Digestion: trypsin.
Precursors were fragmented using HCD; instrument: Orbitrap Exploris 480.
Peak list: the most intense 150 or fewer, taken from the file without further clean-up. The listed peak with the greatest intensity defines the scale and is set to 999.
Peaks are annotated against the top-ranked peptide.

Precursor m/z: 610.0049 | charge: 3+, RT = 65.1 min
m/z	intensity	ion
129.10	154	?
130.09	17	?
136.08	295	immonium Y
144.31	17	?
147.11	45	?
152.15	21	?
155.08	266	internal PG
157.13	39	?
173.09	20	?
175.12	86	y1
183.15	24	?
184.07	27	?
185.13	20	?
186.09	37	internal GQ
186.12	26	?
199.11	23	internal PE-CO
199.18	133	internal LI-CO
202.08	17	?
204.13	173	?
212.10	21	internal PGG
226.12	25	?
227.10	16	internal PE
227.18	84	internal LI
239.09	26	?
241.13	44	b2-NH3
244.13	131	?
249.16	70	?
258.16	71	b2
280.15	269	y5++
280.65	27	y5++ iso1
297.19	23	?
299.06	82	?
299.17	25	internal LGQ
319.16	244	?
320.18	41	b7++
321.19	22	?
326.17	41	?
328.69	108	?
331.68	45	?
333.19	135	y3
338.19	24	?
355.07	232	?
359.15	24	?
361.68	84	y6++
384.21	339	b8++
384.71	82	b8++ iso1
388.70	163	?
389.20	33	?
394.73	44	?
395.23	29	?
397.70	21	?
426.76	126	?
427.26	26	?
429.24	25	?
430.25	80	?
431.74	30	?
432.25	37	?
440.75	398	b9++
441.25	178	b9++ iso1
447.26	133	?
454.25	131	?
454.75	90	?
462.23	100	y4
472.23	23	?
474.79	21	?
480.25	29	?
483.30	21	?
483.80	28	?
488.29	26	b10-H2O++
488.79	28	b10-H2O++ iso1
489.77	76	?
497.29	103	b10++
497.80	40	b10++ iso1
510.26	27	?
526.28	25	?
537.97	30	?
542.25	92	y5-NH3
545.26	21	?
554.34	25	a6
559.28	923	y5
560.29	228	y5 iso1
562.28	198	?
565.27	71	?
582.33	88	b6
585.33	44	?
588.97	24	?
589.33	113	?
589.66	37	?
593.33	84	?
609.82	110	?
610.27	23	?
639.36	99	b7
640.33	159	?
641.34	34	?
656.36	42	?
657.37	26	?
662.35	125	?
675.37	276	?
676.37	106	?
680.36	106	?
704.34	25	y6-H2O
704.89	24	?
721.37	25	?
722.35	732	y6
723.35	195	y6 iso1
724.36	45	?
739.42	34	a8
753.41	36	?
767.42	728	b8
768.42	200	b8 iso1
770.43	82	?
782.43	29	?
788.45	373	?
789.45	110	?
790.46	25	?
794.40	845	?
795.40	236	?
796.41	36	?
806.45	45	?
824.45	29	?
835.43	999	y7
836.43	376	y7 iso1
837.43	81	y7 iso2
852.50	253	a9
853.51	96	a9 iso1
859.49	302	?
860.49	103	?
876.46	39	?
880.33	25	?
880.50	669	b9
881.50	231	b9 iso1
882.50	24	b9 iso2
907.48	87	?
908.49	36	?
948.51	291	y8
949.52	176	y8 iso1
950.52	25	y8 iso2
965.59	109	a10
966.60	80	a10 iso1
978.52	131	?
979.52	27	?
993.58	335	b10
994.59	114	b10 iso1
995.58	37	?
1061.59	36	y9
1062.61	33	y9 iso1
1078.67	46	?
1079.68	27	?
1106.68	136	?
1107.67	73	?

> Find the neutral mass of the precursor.
Take the m/z, subtract 1.00728, multiply what remains by 3, and you get 1826.993 Da.

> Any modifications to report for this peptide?
Negative.

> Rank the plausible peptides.
TRPGGLGQLIIYPEGTR, firm, 99%

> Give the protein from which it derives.
1-acyl-sn-glycerol-3-phosphate acyltransferase (Pden_2015, A1B3L3), residues 149 to 165.